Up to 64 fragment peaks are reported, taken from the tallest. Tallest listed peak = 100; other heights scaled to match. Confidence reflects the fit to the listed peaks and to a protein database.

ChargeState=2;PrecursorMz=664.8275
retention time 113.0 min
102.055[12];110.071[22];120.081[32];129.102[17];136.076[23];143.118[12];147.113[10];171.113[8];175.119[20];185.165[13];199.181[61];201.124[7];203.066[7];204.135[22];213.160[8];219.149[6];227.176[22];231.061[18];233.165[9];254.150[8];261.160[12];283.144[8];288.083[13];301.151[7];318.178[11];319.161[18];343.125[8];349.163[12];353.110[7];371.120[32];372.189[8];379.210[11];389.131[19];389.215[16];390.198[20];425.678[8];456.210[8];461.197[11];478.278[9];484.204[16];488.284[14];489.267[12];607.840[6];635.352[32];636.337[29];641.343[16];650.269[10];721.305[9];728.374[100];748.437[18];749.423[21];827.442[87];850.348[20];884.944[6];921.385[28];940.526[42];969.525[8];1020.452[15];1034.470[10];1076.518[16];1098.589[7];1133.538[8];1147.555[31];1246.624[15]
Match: DDGTLVSYVGFR
Confidence: confident, 99%
Mods: none | Molecular formula: C59H89N15O20 | Precursor mass error: -0.3 ppm | Bond coverage: 9 of 11 | Precursor neutral mass: 1327.640 Da
Matched peaks: 120.081 is Imm-F; 136.076 is Imm-Y; 175.119 is y1; 203.066 is a2; 231.061 is b2; 288.083 is b3; 371.120 is b4-18; 379.210 is y3; 389.131 is b4; 478.278 is y4; 484.204 is b5-18; 641.343 is y5; 728.374 is y6; 827.442 is y7; 940.526 is y8; 1098.589 is y10

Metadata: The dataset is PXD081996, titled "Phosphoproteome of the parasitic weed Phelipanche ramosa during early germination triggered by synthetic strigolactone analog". Phenol protein extraction with phosphatase inhibitors, SP3 trypsin digestion, TiO2 phosphopeptide enrichment; nanoLC (PepMap Neo C18, 120 min gradient) on Orbitrap Exploris 240, data-dependent HCD, label-free. The protein sample was treated with trypsin for digestion. Acquisition details: instrument Orbitrap Exploris 240, fragmentation HCD.